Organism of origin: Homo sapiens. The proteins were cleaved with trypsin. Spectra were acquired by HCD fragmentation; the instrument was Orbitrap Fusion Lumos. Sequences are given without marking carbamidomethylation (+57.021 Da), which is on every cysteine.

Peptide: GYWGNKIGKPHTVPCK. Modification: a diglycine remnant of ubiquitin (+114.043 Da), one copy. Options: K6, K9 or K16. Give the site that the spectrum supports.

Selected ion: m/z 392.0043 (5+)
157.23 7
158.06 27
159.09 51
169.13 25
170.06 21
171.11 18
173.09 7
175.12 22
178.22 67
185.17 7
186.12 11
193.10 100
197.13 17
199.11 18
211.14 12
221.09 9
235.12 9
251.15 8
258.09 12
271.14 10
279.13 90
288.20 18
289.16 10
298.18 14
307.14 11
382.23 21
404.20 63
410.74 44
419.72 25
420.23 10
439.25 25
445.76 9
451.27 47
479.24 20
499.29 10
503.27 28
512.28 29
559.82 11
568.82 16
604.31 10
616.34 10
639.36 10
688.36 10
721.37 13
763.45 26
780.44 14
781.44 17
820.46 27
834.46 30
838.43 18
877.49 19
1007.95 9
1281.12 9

There is a fit between y9++ at 512.28 and y10++ at 568.82 and K6, and none between y9++ at 512.28 and y10++ at 568.82 and K9. What is seen for y3+ at 404.20, y4+ at 503.27 and y9++ at 512.28 fits K6 and does not fit K16. The site turns out to be K6: GYWGNK[GG]IGKPHTVPCK.

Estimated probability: 0.99
Fragment assignments:
| m/z | ion |
|---|---|
| 193.10 | a2+ |
| 404.20 | y3+ |
| 159.09 | imm W |
| 512.28 | y9++ |
| 503.27 | y4+ |
| 419.72 | y7++ |
| 838.43 | y7+ |
| 568.82 | y10++ |
| 298.18 | int TVP |
| 307.14 | y2+ |
| 559.82 | y10-H2O++ |
| 604.31 | y5+ |
| 221.09 | b2+ |